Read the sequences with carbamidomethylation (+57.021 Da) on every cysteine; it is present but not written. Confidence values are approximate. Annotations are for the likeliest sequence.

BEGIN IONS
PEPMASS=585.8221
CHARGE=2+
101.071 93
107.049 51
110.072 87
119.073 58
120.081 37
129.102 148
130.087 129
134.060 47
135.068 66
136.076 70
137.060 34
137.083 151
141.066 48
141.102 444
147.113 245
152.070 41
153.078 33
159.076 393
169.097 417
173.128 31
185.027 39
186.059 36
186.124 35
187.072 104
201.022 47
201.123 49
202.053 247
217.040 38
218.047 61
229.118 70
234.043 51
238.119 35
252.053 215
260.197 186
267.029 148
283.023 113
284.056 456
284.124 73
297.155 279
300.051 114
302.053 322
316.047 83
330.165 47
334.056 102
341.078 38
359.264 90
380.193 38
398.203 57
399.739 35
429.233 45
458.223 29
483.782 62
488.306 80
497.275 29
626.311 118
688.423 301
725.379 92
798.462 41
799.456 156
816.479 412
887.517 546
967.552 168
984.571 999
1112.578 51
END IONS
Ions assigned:
* 101.071 = immonium Q
* 129.102 = y1-H2O+
* 130.087 = y1-NH3+
* 141.102 = internal AP-CO
* 147.113 = y1+
* 159.076 = a2+
* 169.097 = internal AP
* 173.128 = internal TV-CO
* 187.072 = b2+
* 201.123 = internal TV
* 229.118 = internal VE
* 260.197 = y2+
* 284.124 = b3+
* 297.155 = internal PAQ
* 330.165 = internal TVE
* 359.264 = y3+
* 398.203 = internal PAQT
* 399.739 = y7-H2O++
* 429.233 = internal TVEV
* 458.223 = internal QTVE
* 483.782 = y9-H2O++
* 488.306 = y4+
* 497.275 = internal PAQTV
* 626.311 = internal PAQTVE
* 688.423 = y6+
* 799.456 = y7-NH3+
* 816.479 = y7+
* 887.517 = y8+
* 967.552 = y9-NH3+
* 984.571 = y9+
Candidate: DAPAQTVEVLK [0.99]
Formula: C51H87N13O18
Error: +0.4 ppm
Share of listed intensity explained: 65%
From protein: Vitellogenin 5 precursor (vtg5, A0A8M1N6R0)
Taxon: Danio rerio
Stretches of unproven order: D1-A2, T6-V7

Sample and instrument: This sample is of Danio rerio origin. Sample details: material: larval heads. enzyme=trypsin. Acquisition instrument: Q Exactive. The peak lists were processed by MaxQuant, which moves fragments of known charge to their 1+ m/z.